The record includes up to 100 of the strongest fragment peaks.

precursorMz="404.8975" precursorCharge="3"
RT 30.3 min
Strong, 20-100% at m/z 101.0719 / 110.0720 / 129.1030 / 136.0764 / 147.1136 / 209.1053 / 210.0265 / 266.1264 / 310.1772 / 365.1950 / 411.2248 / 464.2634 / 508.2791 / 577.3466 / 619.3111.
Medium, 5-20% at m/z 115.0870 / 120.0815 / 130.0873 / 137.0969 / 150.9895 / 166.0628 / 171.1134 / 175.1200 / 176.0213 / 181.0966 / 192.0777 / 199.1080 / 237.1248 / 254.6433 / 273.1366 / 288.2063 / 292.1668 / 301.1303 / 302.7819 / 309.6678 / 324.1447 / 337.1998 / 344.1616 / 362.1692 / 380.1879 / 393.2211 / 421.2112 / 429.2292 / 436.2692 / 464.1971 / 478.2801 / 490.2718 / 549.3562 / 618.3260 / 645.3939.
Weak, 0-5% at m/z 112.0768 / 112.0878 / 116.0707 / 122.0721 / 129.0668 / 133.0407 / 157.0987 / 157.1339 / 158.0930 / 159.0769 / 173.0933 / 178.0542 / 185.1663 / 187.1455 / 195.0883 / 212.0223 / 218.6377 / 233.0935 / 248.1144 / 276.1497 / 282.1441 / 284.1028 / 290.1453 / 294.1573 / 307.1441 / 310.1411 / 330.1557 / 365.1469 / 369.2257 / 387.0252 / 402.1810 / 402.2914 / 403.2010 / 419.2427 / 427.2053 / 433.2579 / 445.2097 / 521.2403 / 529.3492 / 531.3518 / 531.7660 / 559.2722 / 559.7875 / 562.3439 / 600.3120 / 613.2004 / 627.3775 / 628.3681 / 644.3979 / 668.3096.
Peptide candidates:
#1 AHGVVIQPTYK [0.99]
Elemental formula: C56H89N15O15
Precursor error: +3.6 ppm
Bond coverage: 9 of 10
Protein's organism: Rattus norvegicus
Precursor neutral mass: 1211.671 Da
Order not shown by the fragments: A1-H2
Fragment assignments: y1 = 147.11; y2 = 310.18; y3 = 411.22; y4 = 508.28; y4^2 = 254.64; b2 = 209.11; b3 = 266.13; b4 = 365.20; b5 = 464.26; b6 = 577.35; y1-H2O = 129.10; y1-NH3 = 130.09; y2-H2O = 292.17; y4-H2O = 490.27; y5-H2O = 618.33; y5-NH3 = 619.31; y5-H2O^2 = 309.67; b3-H2O = 248.11; b8-NH3^2 = 393.22; a4 = 337.20; a5 = 436.27; a6 = 549.36; int GV = 157.10; int PT-CO = 171.11; int PT-H2O = 181.10; int HG = 195.09; int PT = 199.11; int HGV = 294.16; Imm-Q = 101.07; Imm-H = 110.07; Imm-Y = 136.08

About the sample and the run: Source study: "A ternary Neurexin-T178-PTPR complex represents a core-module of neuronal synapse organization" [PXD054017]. The study's record names Mus musculus and Rattus norvegicus. The enzyme used for digestion was trypsin. Precursor fragmentation: HCD.